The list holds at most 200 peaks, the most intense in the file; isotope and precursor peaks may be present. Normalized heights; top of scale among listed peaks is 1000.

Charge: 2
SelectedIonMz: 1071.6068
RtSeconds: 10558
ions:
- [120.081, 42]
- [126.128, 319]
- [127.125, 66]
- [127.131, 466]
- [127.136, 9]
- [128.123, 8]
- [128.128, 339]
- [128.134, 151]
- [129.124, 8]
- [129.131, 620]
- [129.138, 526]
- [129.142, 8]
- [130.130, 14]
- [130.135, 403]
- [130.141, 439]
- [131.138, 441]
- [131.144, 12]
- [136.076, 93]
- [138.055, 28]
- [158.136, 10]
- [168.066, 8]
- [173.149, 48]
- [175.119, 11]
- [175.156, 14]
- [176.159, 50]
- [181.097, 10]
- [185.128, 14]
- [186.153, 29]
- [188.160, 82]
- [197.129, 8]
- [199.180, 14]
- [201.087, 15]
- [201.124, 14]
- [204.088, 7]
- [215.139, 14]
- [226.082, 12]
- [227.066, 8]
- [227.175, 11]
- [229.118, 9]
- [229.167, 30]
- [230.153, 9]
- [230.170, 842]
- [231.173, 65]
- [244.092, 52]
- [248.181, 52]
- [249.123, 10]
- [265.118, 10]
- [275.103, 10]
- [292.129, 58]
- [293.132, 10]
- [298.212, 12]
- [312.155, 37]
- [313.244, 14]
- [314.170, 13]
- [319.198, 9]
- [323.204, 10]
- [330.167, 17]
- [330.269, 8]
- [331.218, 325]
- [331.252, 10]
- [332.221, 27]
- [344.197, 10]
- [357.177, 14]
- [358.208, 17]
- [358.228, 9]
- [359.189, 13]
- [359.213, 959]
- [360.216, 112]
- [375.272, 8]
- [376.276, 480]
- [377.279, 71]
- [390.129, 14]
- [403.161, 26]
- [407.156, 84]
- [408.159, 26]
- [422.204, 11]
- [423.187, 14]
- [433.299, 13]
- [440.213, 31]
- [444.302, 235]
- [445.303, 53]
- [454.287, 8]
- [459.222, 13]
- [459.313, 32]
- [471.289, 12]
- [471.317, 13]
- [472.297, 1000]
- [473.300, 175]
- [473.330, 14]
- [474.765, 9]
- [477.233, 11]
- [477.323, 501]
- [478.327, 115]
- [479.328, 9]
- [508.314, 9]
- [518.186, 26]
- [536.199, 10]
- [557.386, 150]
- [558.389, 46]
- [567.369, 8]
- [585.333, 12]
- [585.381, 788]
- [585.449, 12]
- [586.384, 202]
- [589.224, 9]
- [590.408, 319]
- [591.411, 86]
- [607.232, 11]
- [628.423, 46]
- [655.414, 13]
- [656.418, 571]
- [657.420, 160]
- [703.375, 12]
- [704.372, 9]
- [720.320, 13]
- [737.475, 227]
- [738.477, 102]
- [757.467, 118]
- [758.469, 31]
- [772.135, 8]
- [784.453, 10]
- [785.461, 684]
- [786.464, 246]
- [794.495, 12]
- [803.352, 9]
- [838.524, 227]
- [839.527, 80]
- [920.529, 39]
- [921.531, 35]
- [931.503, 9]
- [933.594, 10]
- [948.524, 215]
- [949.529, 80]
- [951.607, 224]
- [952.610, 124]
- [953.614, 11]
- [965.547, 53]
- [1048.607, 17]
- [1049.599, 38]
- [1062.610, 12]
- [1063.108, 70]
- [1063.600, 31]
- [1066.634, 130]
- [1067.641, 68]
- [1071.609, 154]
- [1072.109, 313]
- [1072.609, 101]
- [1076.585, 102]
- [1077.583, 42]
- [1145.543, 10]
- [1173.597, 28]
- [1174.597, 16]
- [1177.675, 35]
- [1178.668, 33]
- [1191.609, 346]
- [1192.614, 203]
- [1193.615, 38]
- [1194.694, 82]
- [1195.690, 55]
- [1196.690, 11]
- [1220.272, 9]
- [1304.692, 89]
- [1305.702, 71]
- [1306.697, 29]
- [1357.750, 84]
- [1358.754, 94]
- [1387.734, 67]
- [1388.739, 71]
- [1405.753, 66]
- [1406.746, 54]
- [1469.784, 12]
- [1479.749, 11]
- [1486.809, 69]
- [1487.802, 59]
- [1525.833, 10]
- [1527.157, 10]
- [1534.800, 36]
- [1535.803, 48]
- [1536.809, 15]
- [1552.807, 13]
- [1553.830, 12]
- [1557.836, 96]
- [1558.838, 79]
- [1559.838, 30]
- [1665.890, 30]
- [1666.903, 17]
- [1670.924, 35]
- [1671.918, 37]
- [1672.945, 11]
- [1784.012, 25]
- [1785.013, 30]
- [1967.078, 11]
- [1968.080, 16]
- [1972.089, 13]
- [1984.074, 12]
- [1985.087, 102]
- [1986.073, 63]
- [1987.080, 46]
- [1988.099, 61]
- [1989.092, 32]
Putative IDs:
* (tmt)-ELLAEYQDLTFLTK(tmt)	firm
Modified residues: a TMT 6/10/11-plex tag on the N-terminus and a TMT 6/10/11-plex tag on K14
Formula: C94[13C]8H162N18[15N]2O29
Monoisotopic mass: 2141.2026 Da
Precursor error: -1.6 ppm
Intensity explained: 92%
Bond coverage: 13 of 13
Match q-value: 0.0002
Species: Homo sapiens
Residues the ladder does not order: none
Interpreted peaks: 120.081: immonium F, 126.128: tag reporter, 127.125: tag reporter, 127.131: tag reporter, 127.136: tag reporter, 128.123: tag reporter, 128.128: tag reporter, 128.134: tag reporter, 129.124: tag reporter, 129.131: tag reporter, 129.138: tag reporter, 129.142: tag reporter, 130.130: tag reporter, 130.135: tag reporter, 130.141: tag reporter, 131.138: tag reporter, 131.144: tag reporter, 136.076: immonium Y, 185.128: int(LA), 197.129: int(LT-H2O), 199.180: int(LL-CO), 201.087: int(AE), 201.124: int(DL-CO), 215.139: int(LT), 227.175: int(LL), 229.118: int(DL), 230.170: intact tag, 231.173: intact tag 13C, 244.092: int(QD), 249.123: int(TF), 292.129: int(YQ), 293.132: int(YQ) 13C, 298.212: int(LLA), 312.155: int(DLT-H2O), 314.170: int(LAE), 330.167: int(DLT), 331.218: a1, 332.221: a1 13C, 357.177: int(QDL), 359.213: b1, 360.216: b1 13C, 376.276: y1, 377.279: y1 13C, 407.156: int(YQD), 408.159: int(YQD) 13C, 444.302: a2, 445.303: a2 13C, 454.287: b2-H2O, 459.313: y2-H2O, 472.297: b2, 473.300: b2 13C, 477.233: int(LAEY), 477.323: y2, 478.327: y2 13C, 479.328: y2 13C2, 536.199: int(EYQD), 557.386: a3, 558.389: a3 13C, 567.369: b3-H2O, 585.381: b3, 586.384: b3 13C, 590.408: y3, 591.411: y3 13C, 628.423: a4, 656.418: b4, 657.420: b4 13C, 737.475: y4, 738.477: y4 13C, 757.467: a5, 758.469: a5 13C, 785.461: b5, 786.464: b5 13C, 838.524: y5, 839.527: y5 13C, 920.529: a6, 921.531: a6 13C, 933.594: y6-H2O, 948.524: b6, 949.529: b6 13C, 951.607: y6, 952.610: y6 13C, 953.614: y6 13C2, 1049.599: y7-NH3, 1062.610: parent-H2O++, 1066.634: y7, 1067.641: y7 13C, 1071.609: parent++, 1072.109: parent++ 13C, 1072.609: parent++ 13C2, 1076.585: b7, 1077.583: b7 13C, 1173.597: b8-H2O, 1174.597: b8-H2O 13C, 1177.675: y8-NH3, 1178.668: y8-NH3 13C, 1191.609: b8, 1192.614: b8 13C, 1193.615: b8 13C2, 1194.694: y8, 1195.690: y8 13C, 1196.690: y8 13C2, 1304.692: b9, 1305.702: b9 13C, 1306.697: b9 13C2, 1357.750: y9, 1358.754: y9 13C, 1387.734: b10-H2O, 1388.739: b10-H2O 13C, 1405.753: b10, 1406.746: b10 13C, 1469.784: y10-NH3, 1486.809: y10, 1487.802: y10 13C, 1534.800: b11-H2O, 1535.803: b11-H2O 13C, 1536.809: b11-H2O 13C2, 1552.807: b11, 1557.836: y11, 1558.838: y11 13C, 1559.838: y11 13C2, 1665.890: b12, 1666.903: b12 13C, 1670.924: y12, 1671.918: y12 13C, 1784.012: y13, 1785.013: y13 13C

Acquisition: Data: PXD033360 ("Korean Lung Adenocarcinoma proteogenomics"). The sample is from Homo sapiens. The sample: material: lung tissue; clinical group: never-smoker lung adenocarcinoma without EGFR or ALK alteration; extract: tryptic peptides, high-pH reversed-phase fraction, global proteome; fraction: 1. Protease for the digest: trypsin. Data were collected with HCD fragmentation on Q Exactive.